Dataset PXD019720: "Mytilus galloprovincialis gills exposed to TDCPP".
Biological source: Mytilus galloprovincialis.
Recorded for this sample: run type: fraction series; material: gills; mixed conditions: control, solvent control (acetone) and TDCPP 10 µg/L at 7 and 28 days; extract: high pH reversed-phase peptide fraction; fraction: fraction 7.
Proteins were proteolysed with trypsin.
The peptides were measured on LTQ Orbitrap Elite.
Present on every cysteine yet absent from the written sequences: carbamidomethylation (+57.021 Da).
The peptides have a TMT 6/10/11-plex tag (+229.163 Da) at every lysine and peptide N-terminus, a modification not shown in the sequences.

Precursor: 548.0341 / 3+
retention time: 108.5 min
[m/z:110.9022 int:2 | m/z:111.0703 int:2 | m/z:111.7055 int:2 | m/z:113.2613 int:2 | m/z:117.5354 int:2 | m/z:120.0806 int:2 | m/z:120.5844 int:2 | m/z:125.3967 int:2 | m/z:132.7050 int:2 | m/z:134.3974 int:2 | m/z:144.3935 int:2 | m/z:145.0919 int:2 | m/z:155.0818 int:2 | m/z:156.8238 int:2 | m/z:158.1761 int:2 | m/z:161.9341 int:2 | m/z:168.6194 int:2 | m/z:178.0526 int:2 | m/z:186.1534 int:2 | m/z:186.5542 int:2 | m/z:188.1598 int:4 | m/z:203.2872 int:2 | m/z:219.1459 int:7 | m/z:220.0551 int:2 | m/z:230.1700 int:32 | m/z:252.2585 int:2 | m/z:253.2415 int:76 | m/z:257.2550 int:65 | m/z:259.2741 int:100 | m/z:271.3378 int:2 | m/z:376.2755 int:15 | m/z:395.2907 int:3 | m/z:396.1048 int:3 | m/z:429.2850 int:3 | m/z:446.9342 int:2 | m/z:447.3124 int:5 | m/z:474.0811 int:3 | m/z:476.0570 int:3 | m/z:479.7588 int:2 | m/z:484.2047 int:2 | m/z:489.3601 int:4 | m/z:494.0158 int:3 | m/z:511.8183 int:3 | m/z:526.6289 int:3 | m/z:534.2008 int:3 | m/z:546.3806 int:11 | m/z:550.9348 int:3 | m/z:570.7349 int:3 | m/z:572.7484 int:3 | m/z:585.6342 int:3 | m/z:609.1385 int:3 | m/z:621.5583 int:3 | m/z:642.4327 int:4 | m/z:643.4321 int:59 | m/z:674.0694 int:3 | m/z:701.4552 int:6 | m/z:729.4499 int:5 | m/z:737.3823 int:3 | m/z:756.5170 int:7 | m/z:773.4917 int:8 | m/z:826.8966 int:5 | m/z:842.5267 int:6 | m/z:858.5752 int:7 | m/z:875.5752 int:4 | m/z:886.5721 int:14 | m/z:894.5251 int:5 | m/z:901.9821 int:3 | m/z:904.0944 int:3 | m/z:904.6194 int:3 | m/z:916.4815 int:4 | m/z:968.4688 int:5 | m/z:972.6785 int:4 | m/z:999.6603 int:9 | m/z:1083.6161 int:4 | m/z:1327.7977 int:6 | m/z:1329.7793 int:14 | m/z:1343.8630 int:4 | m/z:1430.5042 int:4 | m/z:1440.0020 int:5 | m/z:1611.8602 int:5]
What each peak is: whole tag 230.1700; y1 376.2755; y2 489.3601; y3 546.3806; y4 643.4321; y5 756.5170; b3 773.4917; a4 858.5752; b4 886.5721; b5 999.6603
Best candidate: EKGIIPGIK, 99%
Molecular formula: C68[13C]12H139N14[15N]3O18; Calculated monoisotopic mass: 1641.0798 Da; Mass error: +0.4 ppm; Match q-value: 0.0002; Organism: Mytilus galloprovincialis; Neutral mass: 1641.080 Da; Stretches of unproven order: E1-G3